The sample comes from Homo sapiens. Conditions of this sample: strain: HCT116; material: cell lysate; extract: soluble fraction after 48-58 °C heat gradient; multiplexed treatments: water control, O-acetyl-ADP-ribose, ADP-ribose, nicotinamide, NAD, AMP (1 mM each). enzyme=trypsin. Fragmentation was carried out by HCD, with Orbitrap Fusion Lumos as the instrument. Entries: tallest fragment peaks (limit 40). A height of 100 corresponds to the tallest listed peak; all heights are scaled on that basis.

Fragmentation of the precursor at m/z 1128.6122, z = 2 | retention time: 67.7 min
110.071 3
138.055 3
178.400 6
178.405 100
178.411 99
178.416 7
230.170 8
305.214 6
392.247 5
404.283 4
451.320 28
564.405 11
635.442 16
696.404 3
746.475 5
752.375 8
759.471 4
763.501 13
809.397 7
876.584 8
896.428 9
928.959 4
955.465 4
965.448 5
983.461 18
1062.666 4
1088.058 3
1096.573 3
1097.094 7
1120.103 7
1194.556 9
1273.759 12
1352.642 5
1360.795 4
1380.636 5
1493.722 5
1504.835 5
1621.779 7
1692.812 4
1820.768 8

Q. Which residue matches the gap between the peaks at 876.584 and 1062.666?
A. The step is 186.082; tryptophan (W) has residue mass 186.079 and matches it.

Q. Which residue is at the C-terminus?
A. K = lysine.

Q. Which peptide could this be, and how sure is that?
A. [TMTpro]-SSGSEGSSPNWLQALK[TMTpro], probability 99%

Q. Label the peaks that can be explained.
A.
| m/z | ion |
|---|---|
| 451.320 | y1 |
| 983.461 | b8 |
| 635.442 | y3 |
| 763.501 | y4 |
| 1273.759 | y8 |
| 564.405 | y2 |
| 896.428 | b7 |
| 1194.556 | b10 |
| 876.584 | y5 |
| 752.375 | b5 |
| 1621.779 | b13 |
| 1120.103 | parent-NH3^2 |
| 809.397 | b6 |
| 305.214 | tag ion |
| 1352.642 | a11 |
| 965.448 | b8-H2O |
| 1380.636 | b11 |
| 1493.722 | b12 |
| 392.247 | b1 |
| 746.475 | y4-NH3 |
| 1504.835 | y11 |
| 955.465 | a8 |
| 1360.795 | y9 |
| 1692.812 | b14 |
| 1062.666 | y6 |

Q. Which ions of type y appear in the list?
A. y1, y2, y3, y4, y5, y6, y8, y9 and y11.